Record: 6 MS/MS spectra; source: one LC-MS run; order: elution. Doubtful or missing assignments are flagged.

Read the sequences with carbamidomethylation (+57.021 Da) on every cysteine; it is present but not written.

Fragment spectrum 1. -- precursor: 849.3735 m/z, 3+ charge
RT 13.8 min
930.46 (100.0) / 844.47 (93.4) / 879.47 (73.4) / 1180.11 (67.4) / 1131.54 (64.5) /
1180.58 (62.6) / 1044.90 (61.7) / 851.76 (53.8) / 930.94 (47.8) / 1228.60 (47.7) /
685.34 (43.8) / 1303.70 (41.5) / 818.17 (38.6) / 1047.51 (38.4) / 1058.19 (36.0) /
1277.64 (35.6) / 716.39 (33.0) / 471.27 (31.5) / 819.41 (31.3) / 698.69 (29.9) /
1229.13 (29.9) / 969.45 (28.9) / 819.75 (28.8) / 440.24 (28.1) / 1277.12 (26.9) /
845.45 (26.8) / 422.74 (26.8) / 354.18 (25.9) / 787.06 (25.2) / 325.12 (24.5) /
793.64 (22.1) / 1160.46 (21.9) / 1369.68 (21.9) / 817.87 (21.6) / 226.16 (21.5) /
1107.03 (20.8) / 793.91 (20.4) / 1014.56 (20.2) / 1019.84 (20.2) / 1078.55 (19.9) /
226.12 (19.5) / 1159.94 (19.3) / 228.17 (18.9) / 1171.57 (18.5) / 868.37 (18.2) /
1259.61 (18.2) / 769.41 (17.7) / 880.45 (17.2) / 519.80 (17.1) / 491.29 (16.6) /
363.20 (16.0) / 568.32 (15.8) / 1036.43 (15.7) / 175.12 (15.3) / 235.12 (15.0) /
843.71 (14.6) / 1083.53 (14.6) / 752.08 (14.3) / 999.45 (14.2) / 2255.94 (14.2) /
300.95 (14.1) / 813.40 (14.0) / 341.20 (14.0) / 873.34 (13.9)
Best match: VKTEPMDADDSNNCTGQNEHQR
Confidence: highly likely
Elemental formula: C98H156N34O42S2
Precursor mass error: +16.8 ppm
Bond coverage: 6 of 21
Source protein: Mediator of RNA polymerase II transcription subunit 7 (MED7, O43513)
Labelled peaks:
175.12	y1
228.17	b2
440.24	y3
873.34	y15++
969.45	y8
1044.90	y18++
1159.94	y20++

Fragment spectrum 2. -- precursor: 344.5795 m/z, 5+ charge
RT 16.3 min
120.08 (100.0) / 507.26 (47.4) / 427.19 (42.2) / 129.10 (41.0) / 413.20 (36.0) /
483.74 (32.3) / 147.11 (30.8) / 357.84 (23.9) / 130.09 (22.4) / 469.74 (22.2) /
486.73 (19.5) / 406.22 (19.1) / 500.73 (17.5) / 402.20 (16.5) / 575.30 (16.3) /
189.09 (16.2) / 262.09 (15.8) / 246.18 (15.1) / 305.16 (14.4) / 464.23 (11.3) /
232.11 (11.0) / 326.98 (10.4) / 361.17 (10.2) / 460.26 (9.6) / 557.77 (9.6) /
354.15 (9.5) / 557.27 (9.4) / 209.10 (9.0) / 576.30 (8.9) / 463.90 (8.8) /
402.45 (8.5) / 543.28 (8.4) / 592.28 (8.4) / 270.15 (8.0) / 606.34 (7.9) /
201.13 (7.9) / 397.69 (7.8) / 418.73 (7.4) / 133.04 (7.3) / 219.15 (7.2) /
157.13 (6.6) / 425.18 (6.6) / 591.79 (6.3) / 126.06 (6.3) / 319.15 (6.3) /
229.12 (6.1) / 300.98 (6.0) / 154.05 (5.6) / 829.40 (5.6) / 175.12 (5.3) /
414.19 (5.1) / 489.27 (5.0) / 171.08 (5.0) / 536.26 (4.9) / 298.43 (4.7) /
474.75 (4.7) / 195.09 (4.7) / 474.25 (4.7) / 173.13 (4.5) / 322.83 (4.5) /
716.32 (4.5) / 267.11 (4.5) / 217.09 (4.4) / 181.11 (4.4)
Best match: ISEHAPHGHFVTCVK
Confidence: almost certain
Elemental formula: C76H115N23O21S
Precursor mass error: +14.7 ppm
Bond coverage: 10 of 14
Source protein: Protocadherin Fat 1 (FAT1, Q14517)
Labelled peaks:
120.08	imm F
129.10	y1-H2O
130.09	y1-NH3
133.04	imm C(cam)
147.11	y1
173.13	a2
201.13	b2
246.18	y2
322.83	b9+++
354.15	SEH internal
406.22	y3
425.18	SEHA internal
463.90	y12+++
464.23	y12+++ iso1
474.25	y8++
483.74	b9++
507.26	y4
557.27	b10++
606.34	y5
829.40	b8

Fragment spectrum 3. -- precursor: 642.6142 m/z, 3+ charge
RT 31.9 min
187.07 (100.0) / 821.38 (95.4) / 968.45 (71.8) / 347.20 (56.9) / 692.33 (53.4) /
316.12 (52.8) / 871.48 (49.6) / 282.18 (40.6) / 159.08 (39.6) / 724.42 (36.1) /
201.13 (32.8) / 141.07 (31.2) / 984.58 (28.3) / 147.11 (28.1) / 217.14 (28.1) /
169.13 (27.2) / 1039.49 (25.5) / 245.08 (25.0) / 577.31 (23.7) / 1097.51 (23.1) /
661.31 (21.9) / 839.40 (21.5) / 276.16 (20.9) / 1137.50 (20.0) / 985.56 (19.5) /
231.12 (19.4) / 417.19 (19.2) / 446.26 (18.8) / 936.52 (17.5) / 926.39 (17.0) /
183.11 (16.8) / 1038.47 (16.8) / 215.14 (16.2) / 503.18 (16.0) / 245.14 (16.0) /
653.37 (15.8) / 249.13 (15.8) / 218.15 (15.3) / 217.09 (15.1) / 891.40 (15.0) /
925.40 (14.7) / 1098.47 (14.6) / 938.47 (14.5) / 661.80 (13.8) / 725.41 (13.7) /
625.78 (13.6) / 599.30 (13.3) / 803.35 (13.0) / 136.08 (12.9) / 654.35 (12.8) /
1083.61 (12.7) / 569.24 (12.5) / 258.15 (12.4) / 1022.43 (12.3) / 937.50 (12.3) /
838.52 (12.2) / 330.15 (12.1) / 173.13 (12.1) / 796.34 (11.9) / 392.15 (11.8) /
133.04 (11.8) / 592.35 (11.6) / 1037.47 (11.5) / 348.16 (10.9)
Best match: ESCEVALDMYEHETGR
Confidence: highly likely
Elemental formula: C78H120N22O31S2
Precursor mass error: +14.3 ppm
Bond coverage: 7 of 15
Source protein: Deoxyhypusine hydroxylase (DOHH, Q9BU89)
Labelled peaks:
133.04	imm C(cam)
136.08	imm Y
217.09	b2
569.24	y9++
599.30	y5
625.78	y10++
661.31	y11++
891.40	y7
1022.43	y8

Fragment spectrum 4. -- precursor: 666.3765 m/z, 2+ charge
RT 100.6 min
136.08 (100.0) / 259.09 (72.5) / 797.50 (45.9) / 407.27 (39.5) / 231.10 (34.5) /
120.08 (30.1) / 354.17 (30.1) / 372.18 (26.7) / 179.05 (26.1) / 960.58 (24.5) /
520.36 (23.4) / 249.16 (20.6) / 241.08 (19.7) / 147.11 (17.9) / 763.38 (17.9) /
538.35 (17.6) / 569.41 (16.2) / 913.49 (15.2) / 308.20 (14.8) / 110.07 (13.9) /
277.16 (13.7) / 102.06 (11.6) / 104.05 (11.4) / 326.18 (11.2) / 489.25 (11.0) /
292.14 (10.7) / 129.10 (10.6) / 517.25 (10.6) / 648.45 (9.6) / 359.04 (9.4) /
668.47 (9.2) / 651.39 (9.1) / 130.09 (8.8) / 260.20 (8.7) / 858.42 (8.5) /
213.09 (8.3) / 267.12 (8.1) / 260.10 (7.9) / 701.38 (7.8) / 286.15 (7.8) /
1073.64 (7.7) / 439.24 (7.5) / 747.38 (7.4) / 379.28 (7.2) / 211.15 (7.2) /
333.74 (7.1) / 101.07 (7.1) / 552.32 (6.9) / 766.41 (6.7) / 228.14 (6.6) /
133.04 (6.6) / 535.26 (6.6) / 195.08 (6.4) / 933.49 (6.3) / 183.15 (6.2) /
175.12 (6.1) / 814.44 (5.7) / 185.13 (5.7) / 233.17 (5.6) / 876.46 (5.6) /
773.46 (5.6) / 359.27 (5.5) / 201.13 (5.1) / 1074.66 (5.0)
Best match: EELYMPPLVIK
Confidence: almost certain
Elemental formula: C63H102N12O17S
Precursor mass error: +13.3 ppm
Bond coverage: 8 of 10
Source protein: Myoferlin (MYOF, Q9NZM1)
Labelled peaks:
102.06	a1
104.05	imm M
129.10	y1-H2O
130.09	y1-NH3
136.08	imm Y
147.11	y1
183.15	PL-CO internal
211.15	PL internal
231.10	a2
241.08	b2-H2O
259.09	b2
260.20	y2
308.20	PPL internal
333.74	y6++
354.17	b3-H2O
359.27	y3
372.18	b3
407.27	PPLV internal
439.24	MPPL internal
517.25	b4-H2O
520.36	PPLVI internal
569.41	y5
797.50	y7
960.58	y8
1073.64	y9

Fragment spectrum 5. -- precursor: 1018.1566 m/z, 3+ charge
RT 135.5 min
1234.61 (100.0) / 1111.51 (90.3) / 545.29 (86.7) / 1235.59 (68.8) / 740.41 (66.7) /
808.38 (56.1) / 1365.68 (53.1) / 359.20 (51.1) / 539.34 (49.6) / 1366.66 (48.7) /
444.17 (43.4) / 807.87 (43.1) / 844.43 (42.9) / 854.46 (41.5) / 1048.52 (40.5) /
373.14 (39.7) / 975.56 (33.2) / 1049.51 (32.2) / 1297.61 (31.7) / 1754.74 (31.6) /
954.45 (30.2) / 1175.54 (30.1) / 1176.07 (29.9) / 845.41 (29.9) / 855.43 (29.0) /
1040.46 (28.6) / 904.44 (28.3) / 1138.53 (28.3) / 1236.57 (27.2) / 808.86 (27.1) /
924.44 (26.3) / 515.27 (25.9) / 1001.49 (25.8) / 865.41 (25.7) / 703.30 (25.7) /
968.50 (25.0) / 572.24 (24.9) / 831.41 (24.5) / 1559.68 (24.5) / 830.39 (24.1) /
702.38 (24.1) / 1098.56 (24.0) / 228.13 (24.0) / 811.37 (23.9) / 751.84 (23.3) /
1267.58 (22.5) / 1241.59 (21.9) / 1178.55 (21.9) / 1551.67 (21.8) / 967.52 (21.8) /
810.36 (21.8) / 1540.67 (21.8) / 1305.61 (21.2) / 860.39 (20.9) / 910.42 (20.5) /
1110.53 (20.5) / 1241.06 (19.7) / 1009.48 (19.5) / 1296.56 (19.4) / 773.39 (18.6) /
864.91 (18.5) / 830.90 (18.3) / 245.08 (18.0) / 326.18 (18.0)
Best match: DEQAQMKPIFSFAGHMGEGFALDWSPR
Confidence: almost certain
Elemental formula: C137H198N36O40S2
Precursor mass error: +15.5 ppm
Bond coverage: 13 of 26
Source protein: Glutamate-rich WD repeat-containing protein 1 (GRWD1, Q9BQ67)
Labelled peaks:
245.08	b2
359.20	y3
373.14	b3
444.17	b4
545.29	y4
572.24	b5
751.84	y13++
773.39	y6
844.43	y7
910.42	b8-H2O
1048.52	y9
1111.51	y20++
1234.61	y11
1559.68	y14

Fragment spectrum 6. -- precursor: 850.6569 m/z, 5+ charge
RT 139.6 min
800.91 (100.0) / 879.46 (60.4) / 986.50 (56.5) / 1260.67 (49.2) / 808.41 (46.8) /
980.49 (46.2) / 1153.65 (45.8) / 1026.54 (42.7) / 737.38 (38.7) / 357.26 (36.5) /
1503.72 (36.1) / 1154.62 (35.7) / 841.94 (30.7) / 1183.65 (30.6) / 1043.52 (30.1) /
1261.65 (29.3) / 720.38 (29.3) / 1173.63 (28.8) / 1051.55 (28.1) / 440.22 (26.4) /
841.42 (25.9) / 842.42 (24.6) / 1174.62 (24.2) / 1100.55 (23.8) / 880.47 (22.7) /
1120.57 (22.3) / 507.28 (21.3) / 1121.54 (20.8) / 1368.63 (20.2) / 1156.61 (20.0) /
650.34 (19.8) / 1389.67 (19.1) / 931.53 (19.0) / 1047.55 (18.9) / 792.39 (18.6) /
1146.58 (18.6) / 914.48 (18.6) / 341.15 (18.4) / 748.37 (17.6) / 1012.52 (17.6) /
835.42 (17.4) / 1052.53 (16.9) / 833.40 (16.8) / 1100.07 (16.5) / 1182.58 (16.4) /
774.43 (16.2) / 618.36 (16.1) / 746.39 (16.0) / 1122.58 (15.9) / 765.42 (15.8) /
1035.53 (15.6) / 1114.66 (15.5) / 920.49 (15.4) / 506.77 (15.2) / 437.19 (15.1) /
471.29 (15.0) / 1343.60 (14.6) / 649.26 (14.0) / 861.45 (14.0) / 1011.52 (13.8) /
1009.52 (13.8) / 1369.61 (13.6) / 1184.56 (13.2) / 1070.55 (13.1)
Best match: LNLIHSEISNLAGFEVEAIINPTNADIDLKDDLGNTLEK
Confidence: about even
Labelled peaks:
746.39	b14-H2O++
774.43	y7
986.50	y18++
1043.52	y19++
1100.07	y20++
1156.61	y21++

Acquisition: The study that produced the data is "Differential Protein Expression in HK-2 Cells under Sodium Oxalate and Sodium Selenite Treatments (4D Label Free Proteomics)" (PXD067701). Organism of origin: Homo sapiens. Protease used: trypsin. Acquisition: HCD on Q Exactive.